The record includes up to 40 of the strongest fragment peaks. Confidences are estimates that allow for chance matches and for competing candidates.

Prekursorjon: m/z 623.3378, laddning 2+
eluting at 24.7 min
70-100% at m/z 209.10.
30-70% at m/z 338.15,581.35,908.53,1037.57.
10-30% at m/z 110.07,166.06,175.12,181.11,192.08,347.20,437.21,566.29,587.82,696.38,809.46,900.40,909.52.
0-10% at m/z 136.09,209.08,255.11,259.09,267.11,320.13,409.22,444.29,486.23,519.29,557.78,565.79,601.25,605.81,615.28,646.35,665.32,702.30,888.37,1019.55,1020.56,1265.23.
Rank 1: AHEVLDHGLVR
ID confidence: 99%
Elemental formula: C54H88N18O16
Explained intensity: 75%
Backbone bonds with an ion: 8 of 10
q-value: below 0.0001
Source protein: Flavin-dependent thymidylate synthase (thyX, A1B0K1)
Location: 45-55
Taxon: Paracoccus denitrificans
Fragment annotation:
imm H	110.07
y1	175.12
a2	181.11
b2	209.10
internal-HE	267.11
b3-H2O	320.13
b3	338.15
a4	409.22
b4	437.21
y4	444.29
y9++	519.29
y5	581.35
y10++	587.82
b6	665.32
y6	696.38
y7	809.46
y8	908.53
y9-H2O	1019.55
y9-H2O isotope	1020.56
y9	1037.57

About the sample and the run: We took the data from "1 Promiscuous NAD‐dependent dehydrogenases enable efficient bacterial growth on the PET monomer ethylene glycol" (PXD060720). Sample origin: Paracoccus denitrificans SD1. Experimental condition: material: cells. Digestion enzyme: trypsin. Note that the data were acquired on Orbitrap Exploris 480 with HCD fragmentation.